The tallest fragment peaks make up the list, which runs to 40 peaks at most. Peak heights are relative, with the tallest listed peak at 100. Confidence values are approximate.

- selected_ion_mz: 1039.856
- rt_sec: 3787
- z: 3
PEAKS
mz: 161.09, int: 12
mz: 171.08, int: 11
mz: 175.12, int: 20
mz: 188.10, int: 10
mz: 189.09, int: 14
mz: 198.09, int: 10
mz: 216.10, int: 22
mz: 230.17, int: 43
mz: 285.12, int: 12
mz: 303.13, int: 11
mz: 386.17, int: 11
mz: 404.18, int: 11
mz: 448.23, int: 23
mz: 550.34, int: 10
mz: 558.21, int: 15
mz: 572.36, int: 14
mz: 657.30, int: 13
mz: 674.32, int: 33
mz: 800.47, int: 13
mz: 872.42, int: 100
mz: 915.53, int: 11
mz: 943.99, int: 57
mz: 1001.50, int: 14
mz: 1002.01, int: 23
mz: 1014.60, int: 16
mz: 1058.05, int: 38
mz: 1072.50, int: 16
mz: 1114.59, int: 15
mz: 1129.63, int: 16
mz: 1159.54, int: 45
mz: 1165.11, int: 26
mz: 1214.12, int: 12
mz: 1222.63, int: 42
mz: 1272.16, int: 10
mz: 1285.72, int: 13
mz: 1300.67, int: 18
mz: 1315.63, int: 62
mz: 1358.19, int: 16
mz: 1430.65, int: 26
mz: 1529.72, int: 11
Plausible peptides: {"TSNTNGVDTILDK[+229.1629]VDGVSAEPTPESWR": "very strong, 99%"}
Modified residues: a TMT 6/10/11-plex tag on K13 | Formula: C130[13C]4H214N35[15N]O49 | Theoretical neutral mass: 3116.5465 Da | Intensity explained: 82% | From protein: Long-chain fatty acid transport protein 2 (Slc27a2, O35488) | Protein's organism: Mus musculus | Precursor neutral mass: 3116.546 Da | Order not shown by the fragments: T1-S2, V7-D8, L11-D12, G16-V17, A19-E20, P21-T22, P23-E24, S25-W26
Interpreted peaks: {"161.09": "a2", "171.08": "b2-H2O", "175.12": "y1", "188.10": "internal NT-CO", "189.09": "b2", "198.09": "internal NT-H2O", "216.10": "internal NT", "230.17": "cleaved tag", "285.12": "b3-H2O", "303.13": "b3", "386.17": "b4-H2O", "404.18": "b4", "448.23": "y3", "558.21": "b6-NH3", "572.36": "internal DK[+229.1629]V", "674.32": "y5", "872.42": "y7", "943.99": "y15^2", "1058.05": "y17^2", "1072.50": "y9", "1114.59": "y18^2", "1159.54": "y10", "1165.11": "y19^2", "1222.63": "b22^2", "1272.16": "y21^2", "1300.67": "y22^2", "1315.63": "y12", "1430.65": "y13", "1529.72": "y14"}

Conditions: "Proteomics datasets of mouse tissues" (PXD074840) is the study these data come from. The sample analysed here came from Mus musculus. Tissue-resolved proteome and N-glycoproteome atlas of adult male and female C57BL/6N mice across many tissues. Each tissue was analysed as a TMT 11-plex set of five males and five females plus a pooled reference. The sample: strain: C57BL/6N; sex: male and female mixed in TMT set. Proteolysis was carried out with trypsin. Instrument: Orbitrap Exploris 240; fragmentation: HCD.